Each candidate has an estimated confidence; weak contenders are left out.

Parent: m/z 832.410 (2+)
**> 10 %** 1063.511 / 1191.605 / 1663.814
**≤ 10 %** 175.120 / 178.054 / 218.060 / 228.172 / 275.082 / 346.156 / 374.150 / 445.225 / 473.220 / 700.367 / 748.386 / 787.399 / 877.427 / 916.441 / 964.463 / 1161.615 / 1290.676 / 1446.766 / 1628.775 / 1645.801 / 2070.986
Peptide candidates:
1. GC[Carbamidomethyl]GVVKFESPEVAER, 99%
Mods: carbamidomethylation on C2 | Elemental formula: C71H114N20O24S | Monoisotopic mass: 1662.8036 Da | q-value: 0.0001 | Source protein: Heterogeneous nuclear ribonucleoprotein M (HNRNPM, P52272) | Location: 693-707 | Species: Homo sapiens | Observed mass: 1662.805 Da
Assignments:
| m/z | ion |
|---|---|
| 175.120 | y1 |
| 218.060 | b2 |
| 275.082 | b3 |
| 346.156 | a4 |
| 374.150 | b4 |
| 445.225 | a5 |
| 473.220 | b5 |
| 700.367 | y6 |
| 748.386 | b7 |
| 787.399 | y7 |
| 877.427 | b8 |
| 916.441 | y8 |
| 964.463 | b9 |
| 1063.511 | y9 |
| 1191.605 | y10 |
| 1290.676 | y11 |
| 1446.766 | y13 |
| 1663.814 | precursor |

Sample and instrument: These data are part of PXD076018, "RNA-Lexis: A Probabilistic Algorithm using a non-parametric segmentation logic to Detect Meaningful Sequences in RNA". This one is from Homo sapiens. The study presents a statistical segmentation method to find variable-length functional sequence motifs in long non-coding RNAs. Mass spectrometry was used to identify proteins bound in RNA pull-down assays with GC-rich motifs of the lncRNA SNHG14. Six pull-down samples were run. The proteins underwent trypsin digestion. Measured on Orbitrap Exploris 480. Fragment peaks have been charge-reduced to 1+ wherever their charge could be determined.